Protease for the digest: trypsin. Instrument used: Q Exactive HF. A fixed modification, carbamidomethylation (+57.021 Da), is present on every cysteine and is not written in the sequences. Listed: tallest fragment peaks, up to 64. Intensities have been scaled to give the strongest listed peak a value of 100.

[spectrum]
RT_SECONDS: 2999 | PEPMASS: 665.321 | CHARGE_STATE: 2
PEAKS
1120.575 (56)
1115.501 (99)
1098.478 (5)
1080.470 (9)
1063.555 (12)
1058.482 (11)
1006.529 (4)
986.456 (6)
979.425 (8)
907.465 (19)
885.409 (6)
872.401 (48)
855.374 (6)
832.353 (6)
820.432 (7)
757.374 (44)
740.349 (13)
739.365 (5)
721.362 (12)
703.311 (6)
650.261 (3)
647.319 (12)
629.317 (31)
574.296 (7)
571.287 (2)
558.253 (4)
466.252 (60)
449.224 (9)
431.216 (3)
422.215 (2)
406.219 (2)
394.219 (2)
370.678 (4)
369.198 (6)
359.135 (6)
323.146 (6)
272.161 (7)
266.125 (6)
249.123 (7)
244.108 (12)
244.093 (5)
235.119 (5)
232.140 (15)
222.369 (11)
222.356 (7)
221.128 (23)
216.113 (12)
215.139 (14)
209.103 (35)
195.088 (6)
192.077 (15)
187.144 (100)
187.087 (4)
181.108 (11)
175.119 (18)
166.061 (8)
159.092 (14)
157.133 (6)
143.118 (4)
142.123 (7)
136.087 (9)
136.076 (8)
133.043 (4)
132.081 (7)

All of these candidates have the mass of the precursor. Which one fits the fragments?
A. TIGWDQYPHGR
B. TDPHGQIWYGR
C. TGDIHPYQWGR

Final answer: A, TIGWDQYPHGR.

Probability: 99%
Peaks accounted for:
- 187.144: a2
- 1115.501: y9
- 466.252: y4
- 872.401: y7
- 757.374: y6
- 629.317: y5
- 175.119: y1
- 232.140: y2
- 159.092: immonium W
- 215.139: b2
- 740.349: y6-NH3
- 244.108: GW internal
- 216.113: GW-CO internal
- 1058.482: y8
- 449.224: y4-NH3
- 136.076: immonium Y
- 272.161: b3
- 359.135: GWD internal
- 195.088: HG internal
- 855.374: y7-NH3
- 369.198: y3
- 1098.478: y9-NH3
- 244.093: DQ internal
- 235.119: PH internal
- 558.253: y9^2
- 370.678: y6-NH3^2
Probably co-isolated: AHGGVSVFGGVGER, 2+, precursor 664.84. Ions: b2 209.103, b3 266.125, b4 323.146, b5 422.215, y6 574.296, y7 721.362, y8 820.432, y9 907.465, y10 1006.529, y11 1063.555, y12 1120.575